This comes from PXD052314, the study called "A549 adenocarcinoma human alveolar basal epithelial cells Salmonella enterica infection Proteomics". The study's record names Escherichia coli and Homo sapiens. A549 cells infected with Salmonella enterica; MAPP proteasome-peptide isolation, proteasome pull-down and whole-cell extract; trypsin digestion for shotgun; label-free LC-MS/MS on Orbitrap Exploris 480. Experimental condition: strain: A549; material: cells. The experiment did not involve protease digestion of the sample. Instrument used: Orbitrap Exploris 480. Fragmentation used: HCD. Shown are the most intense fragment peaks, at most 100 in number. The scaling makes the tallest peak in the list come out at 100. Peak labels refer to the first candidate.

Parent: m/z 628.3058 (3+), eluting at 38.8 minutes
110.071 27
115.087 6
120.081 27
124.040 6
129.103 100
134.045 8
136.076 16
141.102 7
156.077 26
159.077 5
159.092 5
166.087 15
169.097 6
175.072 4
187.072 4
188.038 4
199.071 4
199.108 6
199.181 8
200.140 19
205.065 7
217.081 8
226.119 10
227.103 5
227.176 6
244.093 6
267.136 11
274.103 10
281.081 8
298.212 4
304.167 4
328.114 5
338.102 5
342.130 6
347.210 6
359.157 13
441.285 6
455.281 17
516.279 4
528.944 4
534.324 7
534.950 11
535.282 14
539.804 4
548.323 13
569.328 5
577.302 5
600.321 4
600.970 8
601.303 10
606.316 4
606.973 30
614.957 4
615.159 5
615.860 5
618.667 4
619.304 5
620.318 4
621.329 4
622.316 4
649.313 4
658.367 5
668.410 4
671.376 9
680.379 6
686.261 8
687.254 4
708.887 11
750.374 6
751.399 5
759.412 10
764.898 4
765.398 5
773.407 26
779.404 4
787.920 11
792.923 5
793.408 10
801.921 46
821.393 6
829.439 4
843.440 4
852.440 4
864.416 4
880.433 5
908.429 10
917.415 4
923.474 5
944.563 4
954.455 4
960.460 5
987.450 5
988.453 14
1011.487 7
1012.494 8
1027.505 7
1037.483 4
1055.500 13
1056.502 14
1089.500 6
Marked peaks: 801.921 is b13++ | 606.973 is parent-CH4SO+++ | 120.081 is immonium F | 110.071 is immonium H | 773.407 is b12++ | 455.281 is b7++ | 136.076 is immonium Y | 548.323 is b8++ | 708.887 is b11++ | 793.408 is b13-NH3++ | 274.103 is y3-CH4SO | 671.376 is b10-H2O++ | 217.081 is y2-CH4SO | 134.045 is y1 | 281.081 is y2 | 680.379 is b10++ | 244.093 is int GEG | 347.210 is int KAF | 159.092 is immonium W | 765.398 is b12-NH3++ isotope | 338.102 is y3 | 792.923 is b13-H2O++ | 764.898 is b12-NH3++ | 539.804 is b8-NH3++
Top hit: RRKAFLHWYTGEGM[Oxidation]D (99%)
PTMs: oxidation on M14 | Elemental formula: C84H123N25O23S | Theoretical neutral mass: 1881.8944 Da | Backbone bonds with an ion: 7 of 14 | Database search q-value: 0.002